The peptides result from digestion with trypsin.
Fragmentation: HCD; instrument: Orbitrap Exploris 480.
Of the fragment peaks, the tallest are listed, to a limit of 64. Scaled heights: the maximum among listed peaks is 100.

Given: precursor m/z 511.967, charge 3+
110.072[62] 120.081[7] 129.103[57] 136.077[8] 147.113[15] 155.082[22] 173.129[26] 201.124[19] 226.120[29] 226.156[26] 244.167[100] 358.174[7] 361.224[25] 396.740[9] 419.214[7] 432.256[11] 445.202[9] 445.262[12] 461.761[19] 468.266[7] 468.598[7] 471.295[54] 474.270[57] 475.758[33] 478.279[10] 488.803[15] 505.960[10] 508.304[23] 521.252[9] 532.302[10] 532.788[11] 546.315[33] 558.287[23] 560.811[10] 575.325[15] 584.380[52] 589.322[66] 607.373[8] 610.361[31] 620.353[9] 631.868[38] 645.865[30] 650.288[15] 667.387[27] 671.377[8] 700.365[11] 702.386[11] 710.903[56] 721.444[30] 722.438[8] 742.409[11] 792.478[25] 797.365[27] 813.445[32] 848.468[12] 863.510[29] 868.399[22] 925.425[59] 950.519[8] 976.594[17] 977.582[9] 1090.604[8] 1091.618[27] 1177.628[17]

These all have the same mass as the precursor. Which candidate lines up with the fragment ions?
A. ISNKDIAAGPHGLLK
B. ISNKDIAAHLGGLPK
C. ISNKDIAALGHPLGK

ISNKDIAAHLGGLPK, choice B.

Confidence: 99%
Explained peaks:
- y1, 147.113
- y2, 244.167
- y5, 471.295
- y6, 584.380
- y7, 721.444
- y7++, 361.224
- y8, 792.478
- y8++, 396.740
- y9, 863.510
- y9++, 432.256
- y10, 976.594
- y10++, 488.803
- y11, 1091.618
- y11++, 546.315
- y12++, 610.361
- y13++, 667.387
- y13+++, 445.262
- y14++, 710.903
- y14+++, 474.270
- b2, 201.124
- b5, 558.287
- b6, 671.377
- b7, 742.409
- b8, 813.445
- b9, 950.519
- b9++, 475.758
- b10++, 532.302
- b11++, 560.811
- b12, 1177.628
- b12++, 589.322
- b13++, 645.865
- y1-H2O, 129.103
- y2-H2O, 226.156
- y14-NH3++, 702.386
- a2, 173.129
- prec-H2O+++, 505.960
- internal NKD, 358.174
- H immonium, 110.072